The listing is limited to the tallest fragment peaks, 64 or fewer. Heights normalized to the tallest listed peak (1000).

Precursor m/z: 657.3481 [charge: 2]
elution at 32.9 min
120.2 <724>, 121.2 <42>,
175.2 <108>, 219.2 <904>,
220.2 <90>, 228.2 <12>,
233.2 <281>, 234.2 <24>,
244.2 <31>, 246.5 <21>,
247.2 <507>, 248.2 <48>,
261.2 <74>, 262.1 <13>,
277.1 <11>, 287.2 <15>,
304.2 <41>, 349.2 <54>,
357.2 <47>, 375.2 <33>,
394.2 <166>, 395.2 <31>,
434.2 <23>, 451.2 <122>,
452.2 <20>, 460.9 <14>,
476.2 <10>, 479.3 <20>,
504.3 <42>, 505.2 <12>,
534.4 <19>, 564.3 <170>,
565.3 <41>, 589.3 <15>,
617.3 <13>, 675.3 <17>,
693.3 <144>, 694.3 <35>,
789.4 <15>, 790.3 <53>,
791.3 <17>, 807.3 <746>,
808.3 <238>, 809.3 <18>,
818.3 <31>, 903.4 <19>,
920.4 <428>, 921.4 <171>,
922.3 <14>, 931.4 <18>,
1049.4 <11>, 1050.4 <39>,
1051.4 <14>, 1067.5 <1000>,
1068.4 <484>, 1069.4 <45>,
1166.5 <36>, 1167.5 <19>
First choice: FVFINELFER - 99%
PTMs: none
Elemental formula: C64H92N14O16
Theoretical neutral mass: 1312.6816 Da
Mass error: +0.1 ppm
Source protein: Integrator complex subunit 1 (IntS1, Q9W1C5)
Measured neutral mass: 1312.682 Da
Order not shown by the fragments: none
Marked peaks:
y8 1067.5
a2 219.2
y6 807.3
b2 247.2
y8 isotope 1068.4
y7 920.4
y6 isotope 808.3
y7 isotope 921.4
y4 564.3
b3 394.2
y5 693.3
y3 451.2
y1 175.2
y6-NH3 790.3
y4 isotope 565.3
y2 304.2
y8-NH3 1050.4
y9 1166.5
y5 isotope 694.3
b3 isotope 395.2
y3-NH3 434.2
a4 479.3
y3 isotope 452.2
y9 isotope 1167.5
y6-NH3 isotope 791.3
y8-NH3 isotope 1051.4

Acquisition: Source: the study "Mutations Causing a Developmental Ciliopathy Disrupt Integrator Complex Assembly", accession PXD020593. The study's record names Drosophila melanogaster and Homo sapiens. Nuclear extracts, anti-FLAG agarose immunoprecipitation, S-Trap digestion with trypsin; nanoLC-MS/MS on C18 PepMap column, Orbitrap Fusion, positive mode top-speed DDA with ion-trap CID MS/MS, label free. Peptides were generated by digestion with trypsin. Which instrument? Orbitrap Fusion. Expect fragment mass errors of up to 0.5 m/z.